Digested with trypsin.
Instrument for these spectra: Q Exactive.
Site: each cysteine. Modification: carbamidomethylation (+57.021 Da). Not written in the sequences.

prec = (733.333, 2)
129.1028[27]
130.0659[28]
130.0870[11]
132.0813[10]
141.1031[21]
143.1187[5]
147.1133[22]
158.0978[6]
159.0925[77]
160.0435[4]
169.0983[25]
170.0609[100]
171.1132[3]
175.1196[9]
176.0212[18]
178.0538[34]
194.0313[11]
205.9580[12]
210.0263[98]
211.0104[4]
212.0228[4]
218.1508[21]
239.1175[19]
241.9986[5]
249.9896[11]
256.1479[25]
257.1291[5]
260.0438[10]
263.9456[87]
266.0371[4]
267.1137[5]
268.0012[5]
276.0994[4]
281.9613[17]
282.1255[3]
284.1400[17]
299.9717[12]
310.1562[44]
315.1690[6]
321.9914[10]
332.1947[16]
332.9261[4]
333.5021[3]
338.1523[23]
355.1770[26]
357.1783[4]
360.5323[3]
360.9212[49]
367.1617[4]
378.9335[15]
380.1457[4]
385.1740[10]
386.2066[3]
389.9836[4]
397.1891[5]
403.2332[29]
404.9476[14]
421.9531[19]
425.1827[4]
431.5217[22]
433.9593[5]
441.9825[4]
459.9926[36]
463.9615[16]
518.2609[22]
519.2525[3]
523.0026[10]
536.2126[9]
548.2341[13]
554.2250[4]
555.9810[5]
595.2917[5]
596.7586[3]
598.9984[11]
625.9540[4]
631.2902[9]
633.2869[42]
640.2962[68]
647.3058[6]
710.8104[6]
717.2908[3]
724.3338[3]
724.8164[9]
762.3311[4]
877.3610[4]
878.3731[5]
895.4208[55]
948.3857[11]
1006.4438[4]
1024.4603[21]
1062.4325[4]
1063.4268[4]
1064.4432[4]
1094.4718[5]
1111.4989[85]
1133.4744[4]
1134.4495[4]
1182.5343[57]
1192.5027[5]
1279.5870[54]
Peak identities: 1111.4989 y10, 159.0925 imm(W), 640.2962 y12++, 1182.5343 y11, 895.4208 y8, 1279.5870 y12, 633.2869 y6, 403.2332 y4, 129.1028 y1-H2O, 355.1770 b3, 256.1479 a2, 169.0983 int PA, 147.1133 y1, 518.2609 y5, 141.1031 int PA-CO, 218.1508 y2, 1024.4603 y9, 284.1400 b2, 332.1947 y3, 548.2341 int PASEY, 130.0870 y1-NH3, 385.1740 int PASE, 631.2902 y12-H2O++, 724.8164 prec-NH3++, 315.1690 y3-NH3, 647.3058 int PASEYV, 1094.4718 y10-NH3, 1006.4438 y9-H2O, 380.1457 int SEY, 386.2066 y4-NH3, 724.3338 prec-H2O++
Candidate: WPASEYVDDANAK
ID confidence: very high
Mods: none | Chemical formula: C65H92N16O23 | Theoretical neutral mass: 1464.6521 Da | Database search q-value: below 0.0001 | Neutral mass: 1464.651 Da | Order not fixed by the main ion series: Y6-V7